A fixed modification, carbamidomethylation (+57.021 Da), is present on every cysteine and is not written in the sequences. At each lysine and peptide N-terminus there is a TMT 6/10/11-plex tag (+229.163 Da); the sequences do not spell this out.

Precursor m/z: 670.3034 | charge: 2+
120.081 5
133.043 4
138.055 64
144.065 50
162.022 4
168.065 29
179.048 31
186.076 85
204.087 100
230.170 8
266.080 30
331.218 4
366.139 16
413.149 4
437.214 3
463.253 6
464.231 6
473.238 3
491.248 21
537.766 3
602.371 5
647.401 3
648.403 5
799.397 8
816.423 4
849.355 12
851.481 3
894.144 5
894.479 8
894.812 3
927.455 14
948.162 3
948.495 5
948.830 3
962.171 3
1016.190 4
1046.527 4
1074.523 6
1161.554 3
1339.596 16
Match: TCPPNQFSC
Est. probability: 99%
Runners-up: n/a
Theoretical neutral mass: 1338.5899 Da
Matched intensity: 31%
Organism: Homo sapiens
Precursor neutral mass: 1338.592 Da
Residues whose order the peaks leave open: P3-N5
Labelled peaks: {"F immonium": 120.081, "C(cam) immonium": 133.043, "y1": 179.048, "cleaved tag": 230.170, "y2": 266.080, "b1": 331.218, "y3": 413.149, "int. PPNQ": 437.214, "a2": 463.253, "b2-H2O": 473.238, "b2": 491.248, "b5": 799.397, "y7": 849.355, "b6": 927.455, "a7": 1046.527, "b7": 1074.523, "b8": 1161.554, "precursor": 1339.596}

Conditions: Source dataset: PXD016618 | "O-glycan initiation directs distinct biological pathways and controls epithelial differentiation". The sample analysed here came from Homo sapiens. Peptides were produced with trypsin as the protease.